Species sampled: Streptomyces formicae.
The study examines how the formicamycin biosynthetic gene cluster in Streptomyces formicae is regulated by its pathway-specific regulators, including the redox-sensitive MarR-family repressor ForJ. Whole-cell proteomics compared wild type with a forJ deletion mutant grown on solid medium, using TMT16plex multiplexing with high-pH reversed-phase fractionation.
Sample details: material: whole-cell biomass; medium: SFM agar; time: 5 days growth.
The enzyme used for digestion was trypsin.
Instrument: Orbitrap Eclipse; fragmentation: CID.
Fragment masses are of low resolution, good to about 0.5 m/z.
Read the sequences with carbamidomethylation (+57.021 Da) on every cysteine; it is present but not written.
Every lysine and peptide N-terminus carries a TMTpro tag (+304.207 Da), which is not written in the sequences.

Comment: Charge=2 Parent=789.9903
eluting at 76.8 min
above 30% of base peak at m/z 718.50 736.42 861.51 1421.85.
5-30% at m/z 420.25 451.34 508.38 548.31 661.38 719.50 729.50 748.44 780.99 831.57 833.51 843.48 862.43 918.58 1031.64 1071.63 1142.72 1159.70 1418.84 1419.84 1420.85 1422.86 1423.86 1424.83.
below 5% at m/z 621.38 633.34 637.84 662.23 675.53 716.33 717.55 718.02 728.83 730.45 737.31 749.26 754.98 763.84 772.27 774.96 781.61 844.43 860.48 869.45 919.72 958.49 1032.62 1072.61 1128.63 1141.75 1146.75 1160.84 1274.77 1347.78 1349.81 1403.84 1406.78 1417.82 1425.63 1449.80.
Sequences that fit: {"DQLSLPLGK": "99%"}
Modified residues: only the fixed ones | Calculated mass: 1577.9638 Da | Precursor mass error: +1.4 ppm | Matched intensity: 64% | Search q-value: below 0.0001 | Protein match: Putative membrane protein (KY5_2011c, A0A291Q5N9) | Protein's organism: Streptomyces formicae | Order not shown by the fragments: none
Ion assignments:
b1 420.25
y1 451.34
y2 508.38
b2 548.31
a3 633.34
b3 661.38
b3 13C 662.23
y4 718.50
y4 13C 719.50
b4 748.44
b4 13C 749.26
prec-H2O^2+ 780.99
y5 831.57
a5 833.51
b5-H2O 843.48
b5 861.51
b5 13C 862.43
y6 918.58
y6 13C 919.72
b6 958.49
y7 1031.64
y7 13C 1032.62
b7 1071.63
b7 13C 1072.61
b8 1128.63
y8-H2O 1141.75
y8-NH3 1142.72
y8 1159.70
y8 13C 1160.84